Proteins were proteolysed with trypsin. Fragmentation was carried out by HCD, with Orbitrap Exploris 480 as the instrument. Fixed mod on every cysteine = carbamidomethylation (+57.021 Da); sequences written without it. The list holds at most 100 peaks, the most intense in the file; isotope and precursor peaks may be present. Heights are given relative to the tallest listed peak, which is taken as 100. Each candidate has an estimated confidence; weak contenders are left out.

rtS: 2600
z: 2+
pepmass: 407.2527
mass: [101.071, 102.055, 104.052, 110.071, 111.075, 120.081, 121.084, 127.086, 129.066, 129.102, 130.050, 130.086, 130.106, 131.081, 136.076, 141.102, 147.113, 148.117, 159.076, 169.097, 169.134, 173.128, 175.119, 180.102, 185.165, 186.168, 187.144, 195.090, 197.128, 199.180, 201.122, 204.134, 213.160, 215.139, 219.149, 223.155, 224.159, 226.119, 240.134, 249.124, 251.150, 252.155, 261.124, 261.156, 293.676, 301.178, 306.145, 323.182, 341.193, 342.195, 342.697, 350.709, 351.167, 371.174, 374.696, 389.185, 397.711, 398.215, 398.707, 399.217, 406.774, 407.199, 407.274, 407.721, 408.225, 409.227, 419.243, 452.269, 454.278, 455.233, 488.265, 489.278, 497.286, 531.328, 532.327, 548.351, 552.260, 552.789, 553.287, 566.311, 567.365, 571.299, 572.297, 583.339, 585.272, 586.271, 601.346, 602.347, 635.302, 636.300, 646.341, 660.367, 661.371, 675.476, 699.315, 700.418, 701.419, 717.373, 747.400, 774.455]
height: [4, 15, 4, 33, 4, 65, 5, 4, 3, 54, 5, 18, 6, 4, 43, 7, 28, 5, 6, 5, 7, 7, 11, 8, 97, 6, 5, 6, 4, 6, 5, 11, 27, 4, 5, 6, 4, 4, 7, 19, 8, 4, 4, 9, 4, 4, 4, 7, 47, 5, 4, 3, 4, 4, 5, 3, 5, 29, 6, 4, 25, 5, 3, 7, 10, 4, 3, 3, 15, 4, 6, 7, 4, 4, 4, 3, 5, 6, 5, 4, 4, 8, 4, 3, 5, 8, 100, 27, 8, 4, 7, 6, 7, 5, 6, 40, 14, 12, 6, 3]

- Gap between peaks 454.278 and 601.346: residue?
  For a gap of 147.068, the match is phenylalanine (F), with residue mass 147.068.

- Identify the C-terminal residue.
  Lysine, symbol K.

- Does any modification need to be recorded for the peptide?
  The answer is no.

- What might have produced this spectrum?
  IVFIHGK
Probability correct: 0.99

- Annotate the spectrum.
  147.113 y(1), 204.134 y(2), 341.193 y(3), 454.278 y(4), 601.346 y(5), 301.178 y(5) 2+, 700.418 y(6), 350.709 y(6) 2+, 213.160 b(2), 129.102 y(1)-H2O, 130.086 y(1)-NH3, 323.182 y(3)-H2O, 185.165 a(2), 223.155 int(IH-CO), 251.150 int(IH), 398.215 int(FIH), 497.286 int(VFIH), 110.071 imm(H), 120.081 imm(F), 111.075 imm(H) isotope, 121.084 imm(F) isotope, 130.106 y(1)-H2O isotope, 148.117 y(1) isotope, 186.168 a(2) isotope, 342.195 y(3) isotope, 399.217 int(FIH) isotope, 602.347 y(5) isotope, 701.419 y(6) isotope